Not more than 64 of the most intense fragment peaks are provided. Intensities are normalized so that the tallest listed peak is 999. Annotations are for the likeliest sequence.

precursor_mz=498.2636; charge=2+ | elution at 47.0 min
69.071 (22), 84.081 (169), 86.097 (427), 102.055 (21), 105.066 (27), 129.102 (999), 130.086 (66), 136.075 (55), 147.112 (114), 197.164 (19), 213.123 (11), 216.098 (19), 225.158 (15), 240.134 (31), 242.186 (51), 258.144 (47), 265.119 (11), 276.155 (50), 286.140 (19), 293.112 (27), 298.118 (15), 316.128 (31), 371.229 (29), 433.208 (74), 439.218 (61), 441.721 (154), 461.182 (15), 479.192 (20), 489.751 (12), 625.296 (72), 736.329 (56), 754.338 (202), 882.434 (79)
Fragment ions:
- immonium K-NH3, 84.08
- immonium L/I, 86.10
- immonium E, 102.06
- y1-H2O, 129.10
- y1-NH3, 130.09
- immonium Y, 136.08
- y1, 147.11
- b2-NH3, 225.16
- b2, 242.19
- y2-H2O, 258.14
- int YE-CO, 265.12
- y2, 276.16
- int YE, 293.11
- int EW-H2O, 298.12
- int EW, 316.13
- b3, 371.23
- y6-NH3 2+, 433.21
- y3, 439.22
- y6 2+, 441.72
- int EWY-H2O, 461.18
- int EWY, 479.19
- p-NH3 2+, 489.75
- y4, 625.30
- y5-H2O, 736.33
- y5, 754.34
- y6, 882.43
Best candidate: IKEWYEK
Posterior probability: 90%
Modifications: none | Elemental formula: C48H70N10O13 | Calculated mass: 994.5124 Da | Error: +0.3 ppm | Explained intensity: 95% | Neutral mass: 994.513 Da

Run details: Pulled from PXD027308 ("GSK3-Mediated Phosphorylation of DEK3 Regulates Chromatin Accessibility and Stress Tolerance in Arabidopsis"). Taxonomy: Arabidopsis thaliana. The sample: material: seedling nuclei; time: 10 days old; treatment: GFP immunoprecipitation; extract: anti-GFP pull-down of cross-linked nuclear extract. Peptides were produced with trypsin as the protease. Mass spectrometer: Q Exactive. Fragmentation method: HCD.